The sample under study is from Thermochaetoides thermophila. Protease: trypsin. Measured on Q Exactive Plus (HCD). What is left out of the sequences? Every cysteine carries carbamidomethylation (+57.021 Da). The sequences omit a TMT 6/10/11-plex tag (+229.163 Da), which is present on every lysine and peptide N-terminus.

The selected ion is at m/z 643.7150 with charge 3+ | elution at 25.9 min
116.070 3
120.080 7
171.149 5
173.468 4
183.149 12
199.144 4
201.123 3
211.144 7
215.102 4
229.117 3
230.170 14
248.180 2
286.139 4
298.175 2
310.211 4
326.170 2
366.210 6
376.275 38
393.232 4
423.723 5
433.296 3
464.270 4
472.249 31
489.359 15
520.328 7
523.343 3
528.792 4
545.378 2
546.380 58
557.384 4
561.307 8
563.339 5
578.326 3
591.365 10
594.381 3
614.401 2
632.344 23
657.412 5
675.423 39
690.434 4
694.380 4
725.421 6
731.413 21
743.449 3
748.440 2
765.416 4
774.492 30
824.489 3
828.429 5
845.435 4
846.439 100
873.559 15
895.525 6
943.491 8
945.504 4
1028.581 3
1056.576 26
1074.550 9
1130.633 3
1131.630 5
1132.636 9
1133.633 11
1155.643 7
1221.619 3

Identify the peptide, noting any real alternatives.
TTEAVDPIVVEGIK
Assignment confidence: confident, 99%

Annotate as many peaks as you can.
376.275 is y1, 489.359 is y2, 546.380 is y3, 675.423 is y4, 774.492 is y5, 873.559 is y6, 561.307 is b3, 632.344 is b4, 731.413 is b5, 846.439 is b6, 943.491 is b7, 1056.576 is b8, 1155.643 is b9, 657.412 is y4-H2O, 828.429 is b6-H2O, 1028.581 is a8, 171.149 is internal-VV-CO, 183.149 is internal-PI-CO, 199.144 is internal-VV, 201.123 is internal-VE-CO, 211.144 is internal-PI, 215.102 is internal-VD, 229.117 is internal-VE, 286.139 is internal-AVD, 310.211 is internal-PIV, 326.170 is internal-DPI, 230.170 is tag ion

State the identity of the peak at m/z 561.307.
The m/z 561.307 peak is b3, meaning the first 3 residues (TTE), charge 1+.